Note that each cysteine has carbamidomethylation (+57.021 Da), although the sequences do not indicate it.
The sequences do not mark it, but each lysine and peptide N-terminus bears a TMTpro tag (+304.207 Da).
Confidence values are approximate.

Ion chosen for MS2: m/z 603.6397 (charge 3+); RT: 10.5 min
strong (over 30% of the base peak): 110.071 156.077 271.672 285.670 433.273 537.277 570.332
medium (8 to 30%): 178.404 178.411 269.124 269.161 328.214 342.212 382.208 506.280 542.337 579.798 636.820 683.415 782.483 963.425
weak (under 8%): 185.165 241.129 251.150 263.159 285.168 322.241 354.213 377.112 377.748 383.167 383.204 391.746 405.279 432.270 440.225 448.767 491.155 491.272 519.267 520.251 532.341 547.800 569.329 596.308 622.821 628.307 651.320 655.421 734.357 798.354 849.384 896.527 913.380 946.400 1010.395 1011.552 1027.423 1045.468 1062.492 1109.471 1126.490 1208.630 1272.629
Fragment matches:
y1 156.077
y2 269.161
y3 383.204
y4 440.225
y5 537.277
y6 651.320
y7 798.354
y8 913.380
y9 1027.423
y10 1126.490
b1 433.273
b2 570.332
b2++ 285.670
b3 683.415
b3++ 342.212
b4 782.483
b4++ 391.746
b5 896.527
b5++ 448.767
b6 1011.552
b6++ 506.280
b7++ 579.798
b8 1272.629
b8++ 636.820
y2-H2O 251.150
y5-NH3 520.251
y7-CH4SO 734.357
y8-CH4SO 849.384
y9-CH4SO 963.425
y9-NH3 1010.395
y10-CH4SO 1062.492
y10-NH3 1109.471
b8-CH4SO 1208.630
b8-NH3++ 628.307
a1 405.279
a2 542.337
a3 655.421
internal NPG 269.124
internal NDM(ox) 377.112
internal PGNL 382.208
internal NPGN 383.167
internal NDM(ox)N 491.155
immonium H 110.071
Ranking:
* QHIVNDM(ox)NPGNLH, probability 99%
Theoretical neutral mass: 1807.8960 Da | Mass error: +0.7 ppm | Explained intensity: 82% | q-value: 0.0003 | Protein match: Protein NDRG1 (NDRG1, Q92597) | Protein positions: 213-225 | Organism: Homo sapiens | Precursor neutral mass: 1807.897 Da | Peptide ends: one end was not made by the enzyme

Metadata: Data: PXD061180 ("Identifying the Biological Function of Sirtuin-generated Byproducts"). The sample under study is from Homo sapiens. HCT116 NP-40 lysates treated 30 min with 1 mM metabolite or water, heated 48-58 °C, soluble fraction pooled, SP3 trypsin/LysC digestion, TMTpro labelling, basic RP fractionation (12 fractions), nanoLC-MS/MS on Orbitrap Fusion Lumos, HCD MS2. Recorded for this sample: strain: HCT116; material: cell lysate; extract: soluble fraction after 48-58 °C heat gradient; multiplexed treatments: water control, O-acetyl-ADP-ribose, ADP-ribose, nicotinamide, NAD, AMP (1 mM each). The protease used was trypsin. Tandem mass spectra were obtained on Orbitrap Fusion Lumos by means of HCD fragmentation.